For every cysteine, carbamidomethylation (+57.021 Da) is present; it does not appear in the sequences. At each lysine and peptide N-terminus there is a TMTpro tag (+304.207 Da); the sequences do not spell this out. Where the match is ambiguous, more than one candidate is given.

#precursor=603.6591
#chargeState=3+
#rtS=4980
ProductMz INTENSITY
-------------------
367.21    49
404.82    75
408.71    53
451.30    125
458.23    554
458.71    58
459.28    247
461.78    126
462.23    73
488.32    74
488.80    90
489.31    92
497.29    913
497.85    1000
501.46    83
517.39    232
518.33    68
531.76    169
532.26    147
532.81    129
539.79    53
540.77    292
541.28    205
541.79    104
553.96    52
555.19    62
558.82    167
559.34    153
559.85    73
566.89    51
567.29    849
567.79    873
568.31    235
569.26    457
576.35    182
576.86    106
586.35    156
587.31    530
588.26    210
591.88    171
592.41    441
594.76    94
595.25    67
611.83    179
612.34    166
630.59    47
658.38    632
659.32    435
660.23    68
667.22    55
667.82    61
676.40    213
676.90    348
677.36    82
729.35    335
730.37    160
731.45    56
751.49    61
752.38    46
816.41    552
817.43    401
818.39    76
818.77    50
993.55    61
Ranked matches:
1) LVSFGNASAAEPWR (confidence 0.99)
Chemical formula: C76[13C]7H126N20[15N]2O23
Calculated mass: 1807.9542 Da
Mass error: +0.7 ppm
Share of listed intensity explained: 47%
Bonds covered: 8 of 13
From protein: Quinone oxidoreductase (KY5_4594c, A0A291QDC8)
Precursor neutral mass: 1807.955 Da
Identified fragments: {"497.29": "b7^2+", "567.29": "b9-H2O^2+", "658.38": "y5", "458.23": "y3", "816.41": "y7", "587.31": "y4", "729.35": "y6", "540.77": "b8^2+", "517.39": "b2", "676.40": "b11^2+", "588.26": "y4 isotope", "576.35": "b9^2+ or a3", "611.83": "b10^2+", "531.76": "b8-H2O^2+", "730.37": "y6 isotope", "586.35": "b3-H2O", "501.46": "y9^2+", "488.32": "b7-H2O^2+", "518.33": "b2 isotope", "993.55": "b7", "751.49": "b4", "408.71": "y7^2+"}

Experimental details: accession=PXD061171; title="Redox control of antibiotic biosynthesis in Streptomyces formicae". Sample species: Streptomyces formicae. Conditions of this sample: material: whole-cell biomass; medium: SFM agar; time: 5 days growth. Proteins were cut into peptides with trypsin. Setup: Orbitrap Eclipse, CID. Expect fragment mass errors of up to 0.5 m/z.